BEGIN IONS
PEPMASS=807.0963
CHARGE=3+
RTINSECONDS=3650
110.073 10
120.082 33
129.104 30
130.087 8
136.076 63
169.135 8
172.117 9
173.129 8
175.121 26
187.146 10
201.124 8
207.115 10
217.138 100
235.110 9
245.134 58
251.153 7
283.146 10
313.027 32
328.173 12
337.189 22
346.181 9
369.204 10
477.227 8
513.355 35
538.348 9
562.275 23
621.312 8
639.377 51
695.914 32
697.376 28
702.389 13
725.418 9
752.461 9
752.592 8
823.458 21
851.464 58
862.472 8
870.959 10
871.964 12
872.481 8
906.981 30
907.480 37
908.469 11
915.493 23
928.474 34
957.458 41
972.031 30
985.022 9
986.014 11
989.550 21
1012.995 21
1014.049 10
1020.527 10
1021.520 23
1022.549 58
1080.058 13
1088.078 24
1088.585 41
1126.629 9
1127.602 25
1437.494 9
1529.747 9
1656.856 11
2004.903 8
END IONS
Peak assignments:
175.121 y1 +R
538.348 y4 +ILH
989.550 y7 +QHW
1126.629 y8 +H
851.464 y13++
915.493 y14++ +Q
972.031 y15++ +L
1022.549 y16++ +T
1088.078 y17++ +M
245.134 b2 +ML
477.227 b4 +MT
906.981 y14-NH3++
1014.049 y16-NH3++
217.138 a2
328.173 int. LMT-H2O
346.181 int. LMT
110.073 imm(H)
136.076 imm(Y)
907.480 y14-NH3++ M+1
1088.585 y17++ M+1
Putative peptide: MLMTLQGLEYLHQHWILHR (highly likely, 90%)
Chemical formula: C111H171N31O26S2; Theoretical neutral mass: 2418.2453 Da; Taxon: Homo sapiens; Precursor neutral mass: 2418.267 Da; Residues the ladder does not order: M1-L2, G7-L11, Q13-W15, I16-H18

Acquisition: Origin (species): Homo sapiens. Fragmentation technique: HCD.